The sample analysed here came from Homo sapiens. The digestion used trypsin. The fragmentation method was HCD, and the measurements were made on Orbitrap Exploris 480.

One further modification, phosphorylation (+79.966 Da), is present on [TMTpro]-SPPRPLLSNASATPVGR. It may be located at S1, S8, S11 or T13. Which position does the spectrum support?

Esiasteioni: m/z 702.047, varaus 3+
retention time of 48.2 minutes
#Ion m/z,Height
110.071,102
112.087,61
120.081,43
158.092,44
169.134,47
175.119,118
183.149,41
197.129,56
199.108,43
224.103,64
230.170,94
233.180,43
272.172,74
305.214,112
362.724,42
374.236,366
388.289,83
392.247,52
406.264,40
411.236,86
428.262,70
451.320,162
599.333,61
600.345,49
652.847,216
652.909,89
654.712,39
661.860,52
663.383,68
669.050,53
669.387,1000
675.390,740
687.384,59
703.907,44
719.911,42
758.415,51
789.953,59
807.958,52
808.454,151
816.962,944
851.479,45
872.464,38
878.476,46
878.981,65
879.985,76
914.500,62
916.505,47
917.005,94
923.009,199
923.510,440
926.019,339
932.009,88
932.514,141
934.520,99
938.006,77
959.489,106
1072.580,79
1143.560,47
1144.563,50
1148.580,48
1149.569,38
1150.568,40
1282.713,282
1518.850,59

The location is S1: [TMTpro]-S[Phospho]PPRPLLSNASATPVGR. The fragment evidence, y16++ at 816.962, y10 at 959.489 and y13 at 1282.713, agrees with S1 but not with S8. Agreement with y16++ at 816.962, y10 at 959.489 and y13 at 1282.713 is found for S1 but not for S11. Modification at S1 explains y16++ at 816.962, y10 at 959.489 and y13 at 1282.713; modification at T13 does not.

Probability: 99%
Identified fragments: immonium R-NH3 = 112.087 | y1-NH3 = 158.092 | int. PV-CO = 169.134 | y1 = 175.119 | int. PV = 197.129 | int. TP = 199.108 | whole tag = 305.214 | b4-H3PO4++ = 362.724 | y4-NH3 = 411.236 | y4 = 428.262 | y6 = 600.345 | precursor-H3PO4+++ = 669.387 | y7 = 687.384 | b11-H3PO4++ = 703.907 | y14++ = 719.911 | y8 = 758.415 | b13-H3PO4++ = 789.953 | y16-H2O++ = 807.958 | y16-NH3++ = 808.454 | y16++ = 816.962 | y9 = 872.464 | y10 = 959.489 | y11 = 1072.580 | y13 = 1282.713 | y15-NH3 = 1518.850